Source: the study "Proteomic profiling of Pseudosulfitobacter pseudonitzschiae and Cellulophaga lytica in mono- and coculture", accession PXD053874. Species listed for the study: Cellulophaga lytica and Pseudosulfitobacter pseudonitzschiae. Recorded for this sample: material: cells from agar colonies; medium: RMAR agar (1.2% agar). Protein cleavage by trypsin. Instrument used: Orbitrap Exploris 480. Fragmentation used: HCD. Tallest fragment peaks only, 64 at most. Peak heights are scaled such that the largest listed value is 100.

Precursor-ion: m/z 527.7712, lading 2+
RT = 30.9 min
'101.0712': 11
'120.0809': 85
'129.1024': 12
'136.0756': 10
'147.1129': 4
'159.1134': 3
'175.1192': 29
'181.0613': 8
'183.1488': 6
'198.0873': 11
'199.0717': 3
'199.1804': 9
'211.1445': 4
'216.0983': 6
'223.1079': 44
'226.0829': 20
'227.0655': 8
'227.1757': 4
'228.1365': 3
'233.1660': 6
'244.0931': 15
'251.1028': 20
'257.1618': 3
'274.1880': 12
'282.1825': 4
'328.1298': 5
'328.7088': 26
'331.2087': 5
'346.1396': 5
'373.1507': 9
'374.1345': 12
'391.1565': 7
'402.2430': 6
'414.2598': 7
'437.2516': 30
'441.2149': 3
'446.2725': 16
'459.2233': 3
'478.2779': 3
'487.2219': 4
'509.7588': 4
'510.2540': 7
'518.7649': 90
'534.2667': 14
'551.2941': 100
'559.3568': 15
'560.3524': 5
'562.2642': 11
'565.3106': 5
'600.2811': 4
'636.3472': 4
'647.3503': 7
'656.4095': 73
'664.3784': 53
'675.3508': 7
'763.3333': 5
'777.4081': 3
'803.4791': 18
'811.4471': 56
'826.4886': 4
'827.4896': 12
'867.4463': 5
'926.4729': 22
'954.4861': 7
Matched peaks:
175.12	y(1)
274.19	y(2)
437.25	y(3)
551.29	y(4)
664.38	y(5)
811.45	y(6)
926.47	y(7)
244.09	b(2)
257.16	y(2)-NH3
534.27	y(4)-NH3
647.35	y(5)-NH3
226.08	b(2)-H2O
227.07	b(2)-NH3
373.15	b(3)-H2O
374.13	b(3)-NH3
487.22	b(4)-NH3
600.28	b(5)-H2O
101.07	a(1)
216.10	a(2)
518.76	precursor-H2O^2
228.14	int LN
120.08	immonium F
136.08	immonium Y
Peptide: QDFLNYVR
ID confidence: 99%
PTMs: none
Molecular formula: C48H71N13O14
Monoisotopic mass: 1053.5243 Da
Mass error: +3.3 ppm
Source protein: Glutaminase (glsA, F0RHL5)
Organism: Cellulophaga lytica
Probably co-isolated: SYFPIAVTR (2+, m/z 527.29): b(2) 251.10, y(4) 446.27, y(5) 559.36, y(6) 656.41, y(7) 803.48